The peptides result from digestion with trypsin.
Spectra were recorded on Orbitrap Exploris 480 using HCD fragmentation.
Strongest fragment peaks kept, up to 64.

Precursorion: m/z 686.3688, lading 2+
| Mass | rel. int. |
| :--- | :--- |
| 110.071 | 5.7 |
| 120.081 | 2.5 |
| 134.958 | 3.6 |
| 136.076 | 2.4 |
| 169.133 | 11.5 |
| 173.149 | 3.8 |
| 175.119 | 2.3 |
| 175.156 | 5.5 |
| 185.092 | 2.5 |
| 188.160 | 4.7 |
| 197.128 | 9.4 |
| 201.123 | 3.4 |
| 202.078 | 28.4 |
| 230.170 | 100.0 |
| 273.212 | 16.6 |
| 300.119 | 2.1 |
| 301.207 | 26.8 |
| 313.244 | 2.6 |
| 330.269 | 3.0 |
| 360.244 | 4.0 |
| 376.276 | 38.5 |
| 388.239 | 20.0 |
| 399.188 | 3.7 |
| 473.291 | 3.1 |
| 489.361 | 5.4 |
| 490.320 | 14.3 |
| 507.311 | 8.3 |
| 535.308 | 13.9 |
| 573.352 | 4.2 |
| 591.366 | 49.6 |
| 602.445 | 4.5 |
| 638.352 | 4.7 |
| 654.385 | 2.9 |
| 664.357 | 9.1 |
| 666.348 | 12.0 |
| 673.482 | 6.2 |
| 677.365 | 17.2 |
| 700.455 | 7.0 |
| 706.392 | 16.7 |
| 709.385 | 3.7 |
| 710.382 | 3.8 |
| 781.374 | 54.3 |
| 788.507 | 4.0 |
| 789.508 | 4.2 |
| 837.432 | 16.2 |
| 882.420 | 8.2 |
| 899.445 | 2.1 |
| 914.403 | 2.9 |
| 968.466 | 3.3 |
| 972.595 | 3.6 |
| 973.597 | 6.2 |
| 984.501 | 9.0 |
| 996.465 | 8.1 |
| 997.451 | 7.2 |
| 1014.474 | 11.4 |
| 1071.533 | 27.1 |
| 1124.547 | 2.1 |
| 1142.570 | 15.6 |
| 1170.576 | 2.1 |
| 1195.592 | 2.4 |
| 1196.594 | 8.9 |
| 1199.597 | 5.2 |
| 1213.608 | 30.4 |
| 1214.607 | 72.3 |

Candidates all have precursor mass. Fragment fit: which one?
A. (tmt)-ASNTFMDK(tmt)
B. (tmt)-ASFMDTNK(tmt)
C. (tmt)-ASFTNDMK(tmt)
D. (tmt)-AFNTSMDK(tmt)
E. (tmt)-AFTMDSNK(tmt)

Option B, (tmt)-ASFMDTNK(tmt). Number of matched b and y ions: 6 for A, 14 for B, 9 for C, 5 for D and 6 for E.

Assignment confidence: confident
What each peak is:
230.17  intact tag
781.37  b5
591.37  y3
376.28  y1
1071.53  y7
301.21  b1
388.24  b2
677.37  precursor-18^2
706.39  y4
273.21  a1
837.43  y5
490.32  y2
535.31  b3
666.35  b4
984.50  y6
507.31  a3
882.42  b6
996.47  b7
638.35  a4
573.35  y3-18
360.24  a2
968.47  a7
473.29  y2-17
120.08  imm(F)